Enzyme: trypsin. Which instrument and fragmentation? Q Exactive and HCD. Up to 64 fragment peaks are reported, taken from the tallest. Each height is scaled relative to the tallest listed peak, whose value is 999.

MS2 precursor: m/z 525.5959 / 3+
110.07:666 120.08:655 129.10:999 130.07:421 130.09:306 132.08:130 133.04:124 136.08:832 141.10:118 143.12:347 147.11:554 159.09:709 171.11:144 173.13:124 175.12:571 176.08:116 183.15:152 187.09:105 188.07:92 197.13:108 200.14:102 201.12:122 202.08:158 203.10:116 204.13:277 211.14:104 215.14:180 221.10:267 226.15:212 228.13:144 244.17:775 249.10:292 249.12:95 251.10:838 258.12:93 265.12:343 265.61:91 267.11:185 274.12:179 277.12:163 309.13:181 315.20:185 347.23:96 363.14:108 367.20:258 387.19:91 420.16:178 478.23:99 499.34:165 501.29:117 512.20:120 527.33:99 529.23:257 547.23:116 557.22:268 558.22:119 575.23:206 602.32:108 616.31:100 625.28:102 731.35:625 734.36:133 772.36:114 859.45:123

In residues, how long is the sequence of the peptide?
Residue count: 14.

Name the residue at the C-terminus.
Lysine (K)

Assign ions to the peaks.
| m/z | ion |
|---|---|
| 147.11 | y1 +K |
| 244.17 | y2 +P |
| 315.20 | y3 +A |
| 616.31 | y5 +DW |
| 267.11 | b2 +EH |
| 575.23 | b5 +NGH |
| 129.10 | y1-18 |
| 130.09 | y1-17 |
| 226.15 | y2-18 |
| 249.10 | b2-18 |
| 363.14 | b3-18 |
| 420.16 | b4-18 |
| 557.22 | b5-18 |
| 547.23 | a5 |
| 309.13 | internal-HNG |
| 387.19 | internal-TGID |
| 110.07 | immonium H |
| 159.09 | immonium W |

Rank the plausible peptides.
EHNGHITGIDWAPK (prob. 99%)

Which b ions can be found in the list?
b2 and b5.

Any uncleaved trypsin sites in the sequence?
None were missed.

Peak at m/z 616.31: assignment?
m/z 616.31, ion y5, the last 5 residues (DWAPK), charge 1+.